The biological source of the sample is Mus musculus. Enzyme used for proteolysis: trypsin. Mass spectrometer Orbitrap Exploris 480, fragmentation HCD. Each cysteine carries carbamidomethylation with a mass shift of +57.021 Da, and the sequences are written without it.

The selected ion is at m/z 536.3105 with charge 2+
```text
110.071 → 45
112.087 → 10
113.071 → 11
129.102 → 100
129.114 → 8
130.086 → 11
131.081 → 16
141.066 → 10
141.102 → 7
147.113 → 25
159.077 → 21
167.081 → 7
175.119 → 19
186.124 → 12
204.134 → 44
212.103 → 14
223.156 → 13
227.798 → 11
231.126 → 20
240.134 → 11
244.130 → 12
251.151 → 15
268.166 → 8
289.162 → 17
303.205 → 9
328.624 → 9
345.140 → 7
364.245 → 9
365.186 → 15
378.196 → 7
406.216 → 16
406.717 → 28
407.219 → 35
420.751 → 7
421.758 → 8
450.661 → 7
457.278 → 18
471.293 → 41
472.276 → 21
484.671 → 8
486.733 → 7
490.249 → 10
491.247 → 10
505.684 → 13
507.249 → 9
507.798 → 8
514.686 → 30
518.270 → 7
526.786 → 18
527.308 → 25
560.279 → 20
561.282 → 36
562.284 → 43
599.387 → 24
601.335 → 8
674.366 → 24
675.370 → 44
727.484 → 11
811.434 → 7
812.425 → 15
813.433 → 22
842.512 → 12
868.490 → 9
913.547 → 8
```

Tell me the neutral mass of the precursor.
M = (m/z − 1.00728) × 2 = 1070.606 Da.

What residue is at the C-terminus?
Lysine, written K.

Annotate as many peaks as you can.
129.102 y1-H2O; 204.134 y2; 471.293 y5; 527.308 prec-H2O^2; 147.113 y1; 599.387 y6; 159.077 b2; 457.278 y9^2; 131.081 a2; 212.103 b3-H2O; 186.124 y2-H2O; 842.512 y8; 130.086 y1-NH3; 727.484 y7; 141.066 b2-H2O; 364.245 y7^2; 868.490 b9; 303.205 y3; 507.798 y10^2; 913.547 y9; 421.758 y8^2; 268.166 PAV internal; 601.335 b6; 345.140 b4

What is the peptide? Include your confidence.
{"GTADKKPAVGK": "99%"}

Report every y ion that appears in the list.
y1, y2, y3, y5, y6, y7, y8, y9 and y10.

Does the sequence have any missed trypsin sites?
The sequence shows 1: after K5.

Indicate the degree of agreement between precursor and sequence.
The calculated m/z equals 536.3115; accordingly, the error equals -1.8 ppm.